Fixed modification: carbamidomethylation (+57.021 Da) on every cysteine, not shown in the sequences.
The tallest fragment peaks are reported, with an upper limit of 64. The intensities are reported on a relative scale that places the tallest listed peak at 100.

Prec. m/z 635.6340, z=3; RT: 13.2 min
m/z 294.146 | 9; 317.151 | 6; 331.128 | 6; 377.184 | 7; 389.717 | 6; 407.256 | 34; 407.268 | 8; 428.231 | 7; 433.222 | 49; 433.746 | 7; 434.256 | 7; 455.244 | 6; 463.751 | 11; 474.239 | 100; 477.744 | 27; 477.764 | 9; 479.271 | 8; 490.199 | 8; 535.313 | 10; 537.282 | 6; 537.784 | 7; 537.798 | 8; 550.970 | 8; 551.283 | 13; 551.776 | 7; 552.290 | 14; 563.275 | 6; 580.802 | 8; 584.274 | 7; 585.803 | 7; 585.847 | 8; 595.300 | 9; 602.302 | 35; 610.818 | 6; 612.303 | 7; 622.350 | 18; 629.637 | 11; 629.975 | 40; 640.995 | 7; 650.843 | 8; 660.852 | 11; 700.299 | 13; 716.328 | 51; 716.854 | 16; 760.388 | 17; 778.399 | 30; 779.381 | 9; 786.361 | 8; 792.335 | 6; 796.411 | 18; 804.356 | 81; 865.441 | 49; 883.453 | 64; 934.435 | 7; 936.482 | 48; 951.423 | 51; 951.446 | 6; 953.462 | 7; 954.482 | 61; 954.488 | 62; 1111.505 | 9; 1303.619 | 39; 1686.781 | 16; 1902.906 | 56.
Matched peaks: {"377.184": "y3+", "474.239": "y4+", "602.302": "y5+", "804.356": "y7+", "951.423": "y8+", "407.256": "b3+", "535.313": "b4+", "622.350": "b5+", "796.411": "b7+", "883.453": "b8+", "954.482": "b9+", "477.744": "b9++", "551.283": "b10++", "1303.619": "b12+", "716.328": "b13++", "584.274": "y5-H2O+", "700.299": "y6-NH3+", "786.361": "y7-H2O+", "778.399": "b7-H2O+", "779.381": "b7-NH3+", "865.441": "b8-H2O+", "433.222": "b8-H2O++", "936.482": "b9-H2O+", "585.803": "b11-H2O++", "629.637": "p-H2O+++", "629.975": "p-NH3+++", "331.128": "internal SDQ"}
Peptide call: RLHQSSSSAFSDQPSDR
Match probability: 99%
Chemical formula: C77H121N27O30; Neutral mass: 1903.880 Da

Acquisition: The sample derives from Arabidopsis thaliana. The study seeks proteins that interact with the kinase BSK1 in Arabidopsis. Sample details: material: seedlings; time: 10 days; extract: anti-GFP immunoprecipitation. The digesting enzyme was trypsin. Fragmentation was carried out by CID, with timsTOF Pro as the instrument.